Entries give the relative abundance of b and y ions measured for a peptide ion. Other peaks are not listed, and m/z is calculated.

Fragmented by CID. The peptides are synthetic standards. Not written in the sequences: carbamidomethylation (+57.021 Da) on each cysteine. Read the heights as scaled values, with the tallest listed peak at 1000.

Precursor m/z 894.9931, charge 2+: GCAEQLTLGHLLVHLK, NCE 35
916.573 <1000> [y8]
821.940 <884> [b15++]
1130.704 <817> [y10]
1392.730 <795> [b13]
765.398 <719> [b14++]
1029.657 <501> [y9]
1293.662 <442> [b12]
1243.788 <342> [y11]
397.256 <326> [y3]
859.551 <299> [y7]
1180.578 <282> [b11]
873.413 <278> [b8]
1067.494 <253> [b10]
722.492 <250> [y6]
786.467 <224> [y14++]
496.324 <222> [y4]
609.408 <189> [y5]
760.329 <141> [b7]
686.427 <133> [y12++]
1529.789 <128> [b14]
659.282 <124> [b6]
1371.847 <119> [y12]
866.482 <71> [y15++]
1500.890 <64> [y13]
418.139 <63> [b4]
546.198 <34> [b5]
647.335 <33> [b12++]
1571.927 <30> [y14]
260.197 <29> [y2]
930.435 <26> [b9]
590.793 <24> [b11++]
1642.873 <23> [b15]
515.332 <22> [y9++]
289.096 <21> [b3]
534.251 <15> [b10++]

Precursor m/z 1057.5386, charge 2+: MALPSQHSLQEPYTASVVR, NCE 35
892.489 <1000> [y8]
1349.706 <449> [y12]
1222.589 <381> [b11]
1021.531 <363> [y9]
1149.590 <297> [y10]
1486.765 <288> [y13]
1262.674 <234> [y11]
1093.546 <162> [b10]
965.487 <160> [b9]
765.371 <148> [b7]
743.886 <112> [y13++]
852.403 <110> [b8]
632.373 <102> [y6]
1798.908 <65> [y16]
460.288 <58> [y4]
531.325 <53> [y5]
1939.958 <39> [b18]
1654.789 <32> [b15]
1482.705 <30> [b13]
628.312 <25> [b6]
851.431 <23> [y15++]
1701.855 <21> [y15]
373.256 <20> [y3]
795.436 <18> [y7]
807.915 <18> [y14++]
1840.890 <18> [b17]
1614.823 <16> [y14]
1741.821 <15> [b16]
827.898 <14> [b15++]
1583.752 <12> [b14]
920.949 <11> [b17++]
1319.641 <11> [b12]
413.222 <7> [b4]
316.169 <5> [b3]
871.414 <4> [b16++]
547.277 <4> [b10++]
675.357 <4> [y12++]
792.380 <3> [b14++]
500.254 <3> [b5]
660.324 <2> [b12++]
575.299 <2> [y10++]
483.247 <2> [b9++]
970.483 <2> [b18++]

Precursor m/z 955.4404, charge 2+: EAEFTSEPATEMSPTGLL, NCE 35
1116.561 <1000> [y11]
794.320 <550> [b7]
1323.541 <159> [b12]
587.340 <153> [y6]
847.423 <132> [y8]
1063.458 <111> [b10]
500.308 <99> [y5]
1410.573 <98> [b13]
1245.603 <88> [y12]
718.380 <70> [y7]
1192.500 <69> [b11]
1332.635 <60> [y13]
1433.683 <53> [y14]
665.278 <43> [b6]
578.246 <38> [b5]
1580.751 <35> [y15]
477.198 <22> [b4]
1665.695 <19> [b16]
891.373 <15> [b8]
330.130 <15> [b3]
1019.508 <14> [y10]
1608.673 <12> [b15]
962.410 <8> [b9]
403.255 <4> [y4]
302.207 <3> [y3]
948.471 <3> [y9]
1507.626 <1> [b14]
1709.794 <1> [y16]

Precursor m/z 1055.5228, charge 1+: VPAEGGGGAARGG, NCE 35
659.322 <1000> [y9]
923.469 <355> [b11]
859.402 <175> [y11]
788.365 <82> [y10]
696.331 <60> [b9]
956.454 <60> [y12]
980.491 <54> [b12]
767.368 <52> [b10]
625.294 <26> [b8]
602.300 <25> [y8]
545.279 <23> [y7]
488.258 <12> [y6]
454.230 <12> [b5]
431.236 <12> [y5]
511.251 <11> [b6]
360.199 <8> [y4]
397.208 <6> [b4]
568.273 <3> [b7]

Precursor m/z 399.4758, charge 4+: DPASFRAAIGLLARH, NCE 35
461.605 <1000> [y13+++]
371.156 <659> [b4]
437.926 <336> [y12+++]
383.215 <186> [y3]
248.653 <92> [y4++]
408.916 <88> [y11+++]
493.756 <84> [b10++]
493.956 <84> [y14+++]
373.185 <79> [b7++]
496.299 <76> [y4]
465.246 <74> [b9++]
333.706 <61> [y6++]
550.298 <60> [b11++]
284.124 <56> [b3]
284.180 <56> [y8+++]
213.087 <56> [b2]
359.893 <51> [y10+++]
480.609 <51> [b14+++]
156.077 <51> [y1]
337.666 <46> [b6++]
425.767 <23> [y8++]
312.178 <21> [y2]
986.505 <19> [b10]
305.195 <19> [y5++]
666.405 <17> [y6]
816.400 <12> [b8]
192.111 <10> [y3++]
307.859 <8> [y9+++]
656.386 <7> [y12++]
612.870 <7> [y11++]
606.840 <5> [b12++]
518.225 <5> [b5]
642.359 <5> [b13++]
609.383 <4> [y5]
260.501 <4> [y7+++]
539.336 <3> [y10++]
691.904 <3> [y13++]
166.105 <3> [y4+++]
740.431 <2> [y14++]
203.799 <2> [y5+++]
929.484 <1> [b9]
779.489 <1> [y7]
128.410 <1> [y3+++]
1099.589 <1> [b11]
745.363 <1> [b7]
720.410 <1> [b14++]

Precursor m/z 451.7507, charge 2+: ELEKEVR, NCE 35
274.187 <1000> [y2]
531.325 <604> [y4]
372.177 <580> [b3]
387.229 <531> [y6++]
175.119 <518> [y1]
403.230 <500> [y3]
660.367 <425> [y5]
629.314 <419> [b5]
500.271 <411> [b4]
330.687 <243> [y5++]
266.166 <198> [y4++]
728.383 <147> [b6]
315.161 <137> [b5++]
243.134 <102> [b2]
773.452 <91> [y6]

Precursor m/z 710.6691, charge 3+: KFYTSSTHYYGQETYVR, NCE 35
1001.453 <1000> [y16++]
927.918 <528> [y15++]
1015.484 <272> [y8]
928.910 <270> [b15++]
852.421 <259> [y7]
667.341 <233> [y5]
558.261 <213> [b9++]
668.304 <175> [b11++]
658.307 <168> [y10++]
952.452 <148> [b8]
476.730 <141> [b8++]
847.378 <135> [b14++]
796.854 <134> [b13++]
589.777 <105> [y9++]
538.298 <96> [y4]
846.387 <96> [y14++]
795.400 <80> [y6]
795.863 <80> [y13++]
1178.548 <76> [y9]
815.393 <69> [b7]
978.444 <57> [b16++]
752.347 <57> [y12++]
508.246 <48> [y8++]
540.282 <46> [b4]
732.333 <45> [b12++]
437.251 <36> [y3]
276.171 <34> [b2]
1115.516 <34> [b9]
439.234 <33> [b3]
627.314 <31> [b5]
426.714 <22> [y7++]
274.187 <19> [y2]
398.203 <19> [y6++]
1315.607 <18> [y10]
314.160 <15> [b5++]
408.200 <10> [b7++]
714.346 <9> [b6]
1335.600 <8> [b11]
1278.579 <7> [b10]
334.174 <4> [y5++]
1503.686 <4> [y12]
1592.702 <3> [b13]
220.121 <1> [b3++]

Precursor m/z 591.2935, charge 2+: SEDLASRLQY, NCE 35
500.757 <1000> [b9++]
872.447 <381> [b8]
666.357 <360> [y5]
737.394 <320> [y6]
1000.506 <266> [b9]
445.193 <221> [b4]
332.109 <213> [b3]
759.363 <206> [b7]
516.230 <183> [b5]
965.505 <136> [y8]
310.140 <125> [y2]
423.224 <120> [y3]
579.325 <99> [y4]
217.082 <86> [b2]
436.727 <74> [b8++]
483.256 <70> [y8++]
182.081 <67> [y1]
850.478 <60> [y7]
603.262 <30> [b6]
380.185 <25> [b7++]
547.777 <8> [y9++]
369.201 <6> [y6++]
1094.548 <1> [y9]

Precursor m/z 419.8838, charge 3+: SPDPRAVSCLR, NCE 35
479.766 <1000> [y8++]
300.119 <328> [b3]
537.280 <195> [y9++]
185.092 <54> [b2]
585.806 <52> [y10++]
535.266 <35> [y4]
405.709 <16> [b8++]
175.119 <15> [y1]
353.189 <10> [y6++]
542.266 <9> [b10++]
268.136 <9> [y4++]
448.234 <8> [y3]
485.724 <5> [b9++]
288.203 <4> [y2]
431.240 <4> [y7++]
277.140 <3> [b5++]
705.371 <3> [y6]
634.334 <3> [y5]
312.659 <3> [b6++]
397.172 <3> [b4]
624.310 <2> [b6]
723.378 <2> [b7]
224.620 <1> [y3++]
553.273 <1> [b5]

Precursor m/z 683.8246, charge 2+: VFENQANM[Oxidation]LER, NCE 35
749.361 <1000> [y6]
991.463 <677> [y8]
1120.505 <469> [y9]
877.420 <349> [y7]
634.290 <333> [y10++]
560.756 <321> [y9++]
417.246 <290> [y3]
618.288 <281> [b5]
564.281 <245> [y4]
1192.530 <221> [b10]
678.324 <204> [y5]
304.162 <197> [y2]
247.144 <180> [b2]
490.230 <114> [b4]
376.187 <107> [b3]
1063.488 <98> [b9]
496.235 <86> [y8++]
950.404 <75> [b8]
803.368 <51> [b7]
439.213 <21> [y7++]
689.325 <21> [b6]
375.184 <13> [y6++]
1267.574 <10> [y10]
339.666 <1> [y5++]

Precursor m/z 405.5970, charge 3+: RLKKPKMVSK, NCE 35
534.839 <1000> [b9++]
526.382 <383> [b4]
491.323 <326> [b8++]
398.287 <312> [b3]
345.204 <307> [y6++]
376.269 <212> [b6++]
263.695 <135> [b4++]
689.401 <122> [y6]
473.299 <113> [y8++]
464.254 <106> [y4]
147.113 <105> [y1]
441.789 <101> [b7++]
234.145 <44> [y2]
592.349 <43> [y5]
333.213 <38> [y3]
270.192 <25> [b2]
296.678 <17> [y5++]
751.530 <4> [b6]
199.647 <4> [b3++]
817.496 <3> [y7]
945.591 <2> [y8]

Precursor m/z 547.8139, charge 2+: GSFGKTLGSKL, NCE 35
475.787 <1000> [y9++]
835.431 <527> [b9]
803.499 <494> [y8]
691.377 <488> [b7]
618.382 <424> [y6]
482.267 <369> [b10++]
404.250 <280> [y4]
517.334 <226> [y5]
748.399 <220> [b8]
260.197 <169> [y2]
746.477 <164> [y7]
519.303 <151> [y10++]
477.246 <123> [b5]
578.293 <103> [b6]
963.526 <102> [b10]
402.253 <99> [y8++]
347.229 <92> [y3]
349.151 <89> [b4]
950.567 <87> [y9]
373.742 <36> [y7++]
292.129 <17> [b3]
418.219 <8> [b9++]
289.650 <5> [b6++]
346.192 <5> [b7++]
374.703 <1> [b8++]
1037.599 <1> [y10]
259.171 <1> [y5++]
239.126 <1> [b5++]

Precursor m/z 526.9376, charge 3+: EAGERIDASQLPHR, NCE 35
409.231 <1000> [y3]
522.315 <185> [y4]
404.725 <148> [y7++]
689.863 <145> [y12++]
650.373 <102> [y5]
462.238 <89> [y8++]
205.119 <88> [y3++]
585.791 <68> [b11++]
369.206 <63> [y6++]
175.119 <58> [y1]
312.178 <53> [y2]
725.381 <53> [y13++]
702.847 <47> [b13++]
261.661 <44> [y4++]
771.363 <42> [b7]
596.831 <35> [y10++]
1057.491 <35> [b10]
737.405 <34> [y6]
325.690 <30> [y5++]
465.220 <27> [b9++]
387.151 <20> [b4]
808.442 <20> [y7]
543.252 <18> [b5]
842.400 <17> [b8]
634.318 <16> [b12++]
661.352 <14> [y11++]
421.704 <14> [b8++]
201.087 <13> [b2]
1170.575 <13> [b11]
923.469 <10> [y8]
656.336 <10> [b6]
328.672 <9> [b6++]
929.432 <9> [b9]
386.185 <8> [b7++]
258.108 <8> [b3]
272.130 <7> [b5++]
529.249 <1> [b10++]
1036.553 <1> [y9]

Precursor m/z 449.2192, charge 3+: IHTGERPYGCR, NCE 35
251.150 <1000> [b2]
497.730 <610> [y8++]
616.783 <194> [y10++]
652.287 <97> [y5]
404.698 <87> [y6++]
352.198 <86> [b3]
347.685 <47> [b6++]
392.171 <41> [y3]
586.269 <39> [b10++]
469.219 <33> [y7++]
205.113 <29> [b4++]
326.647 <24> [y5++]
335.150 <17> [y2]
175.119 <16> [y1]
396.212 <15> [b7++]
538.262 <12> [b5]
409.219 <11> [b4]
555.234 <7> [y4]
506.254 <5> [b9++]
278.121 <3> [y4++]
694.363 <2> [b6]
791.416 <2> [b7]
477.743 <1> [b8++]
168.078 <1> [y2++]
954.479 <1> [b8]
126.079 <1> [b2++]
808.388 <1> [y6]